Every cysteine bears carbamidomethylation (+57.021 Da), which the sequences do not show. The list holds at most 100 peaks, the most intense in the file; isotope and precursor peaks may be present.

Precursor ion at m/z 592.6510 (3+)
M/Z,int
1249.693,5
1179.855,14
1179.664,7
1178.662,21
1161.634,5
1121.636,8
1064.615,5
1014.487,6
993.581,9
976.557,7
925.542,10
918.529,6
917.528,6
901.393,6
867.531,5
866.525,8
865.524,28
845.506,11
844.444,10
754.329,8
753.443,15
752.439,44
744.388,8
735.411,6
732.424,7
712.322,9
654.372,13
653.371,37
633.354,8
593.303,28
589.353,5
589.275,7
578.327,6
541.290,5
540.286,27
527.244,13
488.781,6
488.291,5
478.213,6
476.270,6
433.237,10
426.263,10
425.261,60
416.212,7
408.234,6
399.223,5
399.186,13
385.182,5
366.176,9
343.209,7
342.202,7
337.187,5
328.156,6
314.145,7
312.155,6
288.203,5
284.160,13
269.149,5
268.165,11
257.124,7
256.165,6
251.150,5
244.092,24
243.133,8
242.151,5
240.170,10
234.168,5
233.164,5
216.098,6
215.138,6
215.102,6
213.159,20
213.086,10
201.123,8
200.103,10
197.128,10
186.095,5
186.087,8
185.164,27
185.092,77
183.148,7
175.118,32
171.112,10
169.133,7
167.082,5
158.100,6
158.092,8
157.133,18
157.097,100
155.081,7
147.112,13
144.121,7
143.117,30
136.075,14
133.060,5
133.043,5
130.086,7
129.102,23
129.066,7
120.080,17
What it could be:
  [Delta:H(2)C(2)]-SAVDQAGGAQIVIDHLR, 90%
Modifications: an acetaldehyde adduct on the N-terminus | Explained intensity: 66% | Backbone bonds with an ion: 15 of 16 | Protein: Rap1 GTPase-GDP dissociation stimulator 1 (RAP1GDS1, P52306) | Position in protein: 125-141 | Organism: Homo sapiens | Order not shown by the fragments: S1-A2
Ions assigned: 129.066 is AG internal, 143.117 is AV-CO internal, 144.121 is AV-CO internal+i, 157.097 is a2, 158.092 is y1-NH3, 158.100 is a2+i, 167.082 is b2-H2O, 171.112 is AV internal, 175.118 is y1, 185.092 is b2, 185.164 is IV-CO internal, 186.087 is AGG internal, 186.095 is b2+i, 200.103 is QA internal, 213.159 is IV internal, 215.102 is VD internal, 216.098 is DQ-CO internal, 242.151 is QI internal, 244.092 is DQ internal, 251.150 is HL internal, 256.165 is a3, 257.124 is QAG internal, 284.160 is b3, 288.203 is y2, 314.145 is QAGG internal, 366.176 is IDH internal, 399.186 is b4, 408.234 is y3-NH3, 425.261 is y3, 426.263 is y3+i, 488.291 is y8-H2O(2+), 488.781 is y8-NH3(2+), 527.244 is b5, 540.286 is y4, 541.290 is y4+i, 653.371 is y5, 654.372 is y5+i, 712.322 is b8, 735.411 is y6-NH3, 752.439 is y6, 753.443 is y6+i, 865.524 is y7, 866.525 is y7+i, 867.531 is y7+2i, 976.557 is y8-NH3, 993.581 is y8, 1064.615 is y9, 1121.636 is y10, 1161.634 is y11-NH3, 1178.662 is y11, 1179.664 is y11+i, 1249.693 is y12

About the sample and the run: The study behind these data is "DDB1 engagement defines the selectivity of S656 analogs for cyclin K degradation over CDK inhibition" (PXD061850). Source organism: Homo sapiens. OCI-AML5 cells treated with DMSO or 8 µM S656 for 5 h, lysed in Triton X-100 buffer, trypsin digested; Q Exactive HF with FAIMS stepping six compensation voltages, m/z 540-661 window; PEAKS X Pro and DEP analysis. Recorded for this sample: strain: OCI-AML5; material: cells. The digestion used trypsin. MS/MS on Q Exactive HF, fragmentation by HCD.